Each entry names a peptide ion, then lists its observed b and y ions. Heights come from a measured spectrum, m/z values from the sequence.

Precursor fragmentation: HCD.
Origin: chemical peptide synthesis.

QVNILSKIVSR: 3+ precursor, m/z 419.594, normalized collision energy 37
474.303; 1.000 y4 / 689.430; 0.790 y6 / 361.219; 0.730 y3 / 802.515; 0.390 y7 / 602.398; 0.290 y5 /
175.119; 0.280 y1 / 262.151; 0.210 y2 / 228.134; 0.160 b2 / 345.219; 0.130 y6^2+ / 401.761; 0.130 y7^2+ /
301.703; 0.100 y5^2+ / 342.177; 0.040 b3 / 515.324; 0.040 y9^2+ / 458.303; 0.030 y8^2+ / 915.599; 0.030 y8 /
455.261; 0.020 b4

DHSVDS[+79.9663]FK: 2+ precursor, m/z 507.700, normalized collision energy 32
253.093; 1.000 b2 / 147.113; 0.350 y1 / 340.125; 0.160 b3 / 762.307; 0.160 y6 / 294.181; 0.110 y2 /
554.221; 0.050 b5 / 439.194; 0.040 b4

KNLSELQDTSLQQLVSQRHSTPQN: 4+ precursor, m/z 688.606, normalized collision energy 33
358.172; 1.000 y3 / 572.304; 0.956 b5 / 133.061; 0.848 y1 / 685.388; 0.619 b6 / 969.985; 0.348 y17^2+ /
1054.502; 0.294 y9 / 912.472; 0.250 y16^2+ / 928.473; 0.239 b8 / 761.890; 0.228 y13^2+ / 861.948; 0.228 y15^2+ /
818.432; 0.217 y14^2+ / 813.446; 0.185 b7 / 356.229; 0.174 b3 / 1153.571; 0.174 y10 / 697.860; 0.163 y12^2+ /
459.220; 0.141 y4 / 839.412; 0.141 y7 / 443.261; 0.130 b4 / 577.289; 0.087 y10^2+ / 243.145; 0.076 b2 /
615.322; 0.076 b11^2+ / 261.119; 0.065 y2

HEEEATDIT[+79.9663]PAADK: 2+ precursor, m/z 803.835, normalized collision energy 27
501.267; 1.000 y5 / 267.109; 0.610 b2 / 795.365; 0.540 y7 / 812.306; 0.360 b7 / 925.390; 0.310 b8 /
262.140; 0.250 y2 / 333.177; 0.210 y3 / 525.194; 0.200 b4 / 1082.477; 0.190 y10 / 1340.562; 0.150 y12 /
682.281; 0.120 y6 / 910.392; 0.120 y8 / 1345.531; 0.120 b12 / 147.113; 0.100 y1 / 1011.439; 0.100 y9 /
596.231; 0.090 b5 / 396.151; 0.070 b3

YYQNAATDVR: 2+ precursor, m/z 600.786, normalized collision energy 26
874.438; 1.000 y8 / 746.379; 0.970 y7 / 561.299; 0.620 y5 / 274.187; 0.550 y2 / 632.336; 0.410 y6 /
327.134; 0.350 b2 / 490.262; 0.250 y4 / 437.723; 0.240 y8^2+ / 455.193; 0.190 b3 / 519.254; 0.140 y9^2+ /
640.273; 0.130 b5 / 389.214; 0.110 y3 / 1037.501; 0.110 y9 / 175.119; 0.070 y1 / 569.235; 0.070 b4 /
711.310; 0.030 b6 / 927.384; 0.030 b8

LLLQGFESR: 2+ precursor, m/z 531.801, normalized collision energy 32
595.283; 1.000 y5 / 836.426; 0.990 y7 / 227.175; 0.840 b2 / 723.342; 0.750 y6 / 262.151; 0.180 y2 /
418.717; 0.100 y7^2+ / 949.510; 0.100 y8 / 538.262; 0.090 y4 / 340.259; 0.070 b3 / 362.175; 0.070 y6^2+ /
391.194; 0.060 y3 / 175.119; 0.040 y1 / 468.318; 0.010 b4 / 475.259; 0.010 y8^2+

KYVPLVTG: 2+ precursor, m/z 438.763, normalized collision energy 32
177.087; 1.000 y2 / 601.371; 0.700 b5 / 391.234; 0.410 b3 / 700.439; 0.410 b6 / 488.287; 0.110 b4 /
486.292; 0.050 y5 / 276.155; 0.030 y3 / 292.166; 0.030 b2

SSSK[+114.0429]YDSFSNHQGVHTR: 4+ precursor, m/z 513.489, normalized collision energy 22
626.294; 1.000 y15^3+ / 518.258; 0.620 y9^2+ / 635.308; 0.380 y11^2+ / 591.792; 0.320 y10^2+ / 423.874; 0.240 y11^3+ /
516.571; 0.210 y13^3+ / 692.821; 0.210 y12^2+ / 175.071; 0.200 b2 / 774.353; 0.150 y13^2+ / 474.742; 0.140 y8^2+ /
597.284; 0.140 y14^3+ / 394.864; 0.110 y10^3+ / 655.305; 0.110 y16^3+ / 462.217; 0.100 y12^3+ / 782.332; 0.080 b6 /
391.669; 0.070 b6^2+ / 504.241; 0.070 b4 / 345.841; 0.060 y9^3+ / 413.226; 0.060 y3 / 417.720; 0.060 y7^2+ /
869.364; 0.060 b7 / 667.305; 0.050 b5 / 207.116; 0.040 y3^2+ / 276.167; 0.030 y2 / 435.185; 0.030 b7^2+ /
770.327; 0.030 b13^2+ / 252.624; 0.020 b4^2+ / 334.156; 0.020 b5^2+ / 609.257; 0.020 b10^2+ / 819.861; 0.020 b14^2+ /
1016.432; 0.020 b8 / 285.161; 0.010 y5^2+

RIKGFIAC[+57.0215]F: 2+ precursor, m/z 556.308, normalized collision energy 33
786.498; 1.000 b7 / 326.117; 0.790 y2 / 715.461; 0.420 b6 / 166.086; 0.320 y1 / 602.377; 0.270 b5 /
397.154; 0.100 y3 / 473.768; 0.090 b8^2+ / 398.287; 0.070 b3 / 270.192; 0.060 b2 / 393.753; 0.060 b7^2+ /
946.529; 0.060 b8 / 358.234; 0.050 b6^2+ / 455.309; 0.040 b4 / 301.692; 0.020 b5^2+

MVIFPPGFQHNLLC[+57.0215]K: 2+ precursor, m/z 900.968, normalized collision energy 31
655.837; 1.000 y11^2+ / 1310.667; 0.670 y11 / 231.116; 0.610 b2 / 344.200; 0.400 b3 / 1213.615; 0.250 y10 /
307.143; 0.150 y2 / 607.311; 0.150 y10^2+ / 729.372; 0.090 y12^2+ / 1116.562; 0.090 y9 / 784.413; 0.070 y6 /
647.354; 0.060 y5 / 1457.736; 0.060 y12 / 420.228; 0.050 y3 / 147.113; 0.030 y1 / 491.269; 0.030 b4

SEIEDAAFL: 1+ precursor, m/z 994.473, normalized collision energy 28
716.310; 1.000 b7 / 645.273; 0.730 b6 / 330.166; 0.480 b3 / 217.082; 0.420 b2 / 574.235; 0.390 b5 /
459.209; 0.300 b4 / 279.170; 0.250 y2 / 863.378; 0.240 b8 / 665.314; 0.040 y6 / 350.207; 0.030 y3 /
421.245; 0.030 y4 / 536.271; 0.020 y5 / 778.398; 0.010 y7

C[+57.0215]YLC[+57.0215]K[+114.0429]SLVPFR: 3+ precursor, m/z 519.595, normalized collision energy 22
419.240; 1.000 y3 / 518.309; 0.470 y4 / 520.239; 0.340 b7^2+ / 569.773; 0.190 b8^2+ / 631.393; 0.140 y5 /
718.425; 0.140 y6 / 210.124; 0.120 y3^2+ / 617.342; 0.110 y9^2+ / 597.216; 0.100 b4 / 437.185; 0.090 b3 /
324.101; 0.080 b2 / 1039.470; 0.070 b7 / 480.785; 0.060 y7^2+ / 259.658; 0.050 y4^2+ / 420.181; 0.050 b5^2+ /
463.697; 0.050 b6^2+ / 926.386; 0.040 b6 / 839.354; 0.030 b5 / 1138.538; 0.030 b8 / 175.119; 0.020 y1 /
322.187; 0.010 y2 / 359.716; 0.010 y6^2+ / 698.874; 0.010 y10^2+